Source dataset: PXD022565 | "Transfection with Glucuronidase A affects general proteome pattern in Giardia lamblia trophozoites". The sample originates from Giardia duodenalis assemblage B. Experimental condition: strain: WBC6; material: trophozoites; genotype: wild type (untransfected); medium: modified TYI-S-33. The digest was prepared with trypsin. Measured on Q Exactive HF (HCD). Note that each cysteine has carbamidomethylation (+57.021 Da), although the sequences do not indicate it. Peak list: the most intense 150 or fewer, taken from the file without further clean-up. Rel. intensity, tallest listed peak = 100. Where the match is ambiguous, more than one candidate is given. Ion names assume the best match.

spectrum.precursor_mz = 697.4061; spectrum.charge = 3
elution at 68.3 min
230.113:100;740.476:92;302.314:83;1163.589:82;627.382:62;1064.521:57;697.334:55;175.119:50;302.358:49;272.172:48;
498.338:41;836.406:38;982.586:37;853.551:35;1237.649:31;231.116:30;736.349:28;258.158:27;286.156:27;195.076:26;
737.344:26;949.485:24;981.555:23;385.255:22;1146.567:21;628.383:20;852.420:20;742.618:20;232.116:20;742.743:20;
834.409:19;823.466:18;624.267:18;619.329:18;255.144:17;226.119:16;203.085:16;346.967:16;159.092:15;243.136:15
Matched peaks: 159.092 is immonium W | 175.119 is y1 | 243.136 is internal EL | 255.144 is y2-NH3 | 258.158 is a2 | 272.172 is y2 | 286.156 is b2 | 385.255 is y3 | 498.338 is y4 | 619.329 is b10++ | 627.382 is y5 | 628.383 is y5 isotope | 740.476 is y6 | 853.551 is y7 | 982.586 is y8 | 1237.649 is b10
Best match: VWNKPELLQEILELIPR
Estimated confidence: 99%
Alternative assignments: none in contention
Formula: C98H160N24O26; Explained intensity: 40%; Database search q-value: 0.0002; Measured neutral mass: 2089.196 Da